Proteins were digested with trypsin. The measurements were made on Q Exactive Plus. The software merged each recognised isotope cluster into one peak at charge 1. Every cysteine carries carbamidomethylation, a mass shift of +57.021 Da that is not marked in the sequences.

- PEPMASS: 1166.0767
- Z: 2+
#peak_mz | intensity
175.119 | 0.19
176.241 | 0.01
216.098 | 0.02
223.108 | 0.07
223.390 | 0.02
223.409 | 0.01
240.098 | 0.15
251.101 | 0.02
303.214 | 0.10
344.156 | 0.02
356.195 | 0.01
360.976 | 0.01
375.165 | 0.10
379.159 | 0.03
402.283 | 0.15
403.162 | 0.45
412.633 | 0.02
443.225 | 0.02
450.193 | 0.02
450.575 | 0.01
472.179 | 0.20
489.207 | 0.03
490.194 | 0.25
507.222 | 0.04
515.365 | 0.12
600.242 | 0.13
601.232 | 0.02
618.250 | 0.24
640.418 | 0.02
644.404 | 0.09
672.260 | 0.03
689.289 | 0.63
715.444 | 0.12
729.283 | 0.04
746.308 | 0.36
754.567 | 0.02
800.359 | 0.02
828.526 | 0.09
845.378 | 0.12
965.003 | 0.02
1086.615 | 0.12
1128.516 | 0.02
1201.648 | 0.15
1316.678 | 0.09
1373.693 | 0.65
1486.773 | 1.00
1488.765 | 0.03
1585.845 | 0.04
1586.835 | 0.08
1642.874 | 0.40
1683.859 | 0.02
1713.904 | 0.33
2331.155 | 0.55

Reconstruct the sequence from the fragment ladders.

Precursor m/z 1166.0767, charge 2+, neutral mass 2330.139 Da.

Beginning at water plus a proton (19.018), read the y ions from the C-terminus:
y1 175.119: +156.101 = R
y2 303.214: +128.095 = K
y3 402.283: +99.069 = V
y4 515.365: +113.082 = L/I
y5 644.404: +129.039 = E
y6 715.444: +71.040 = A
y7 828.526: +113.082 = L/I
y9 1086.615: +258.089 = perhaps E + E
y10 1201.648: +115.033 = D
y11 1316.678: +115.030 = D
y12 1373.693: +57.015 = G
y13 1486.773: +113.080 = L/I
y14 1585.845: +99.072 = V
y15 1642.874: +57.029 = G
y16 1713.904: +71.030 = A
Going from the last y ion to the whole peptide (MH+): 617.24 = a stretch that the mass alone does not identify

b series, N-terminal end first, starting from the mass of a proton (1.007):
b? 240.098: +239.091 = a stretch that the mass alone does not identify
b? 403.162: +163.064 = Y
b? 490.194: +87.032 = S
b? 618.250: +128.056 = Q
b? 689.289: +71.039 = A
b? 746.308: +57.019 = G
b? 845.378: +99.070 = V

Result: [239.091]YSQAGVLGDD[258.089]LAELVKR, incomplete where a mass is shown. L = Leu or Ile.

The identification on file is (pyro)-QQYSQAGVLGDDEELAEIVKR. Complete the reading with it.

(pyro)-QQ weighs 239.091, for the gap of 239.091.
EE weighs 258.085, for the gap of 258.089.
Whole peptide: calculated 2330.139 Da, measured 2330.139.

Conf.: 99%
Annotated peaks:
175.119 → y1
216.098 → SQ internal
223.108 → YS-CO internal
240.098 → b2
251.101 → YS internal
303.214 → y2
344.156 → SQAG internal
356.195 → QAGV internal
375.165 → a3
379.159 → QYS internal
402.283 → y3
403.162 → b3
472.179 → b4-H2O
490.194 → b4
507.222 → QYSQ internal
515.365 → y4
600.242 → b5-H2O
601.232 → b5-NH3
618.250 → b5
644.404 → y5
672.260 → b6-NH3
689.289 → b6
715.444 → y6
729.283 → b7-NH3
746.308 → b7
828.526 → y7
845.378 → b8
965.003 → y18 2+
1086.615 → y9
1201.648 → y10
1316.678 → y11
1373.693 → y12
1486.773 → y13
1585.845 → y14
1642.874 → y15
1713.904 → y16
2331.155 → precursor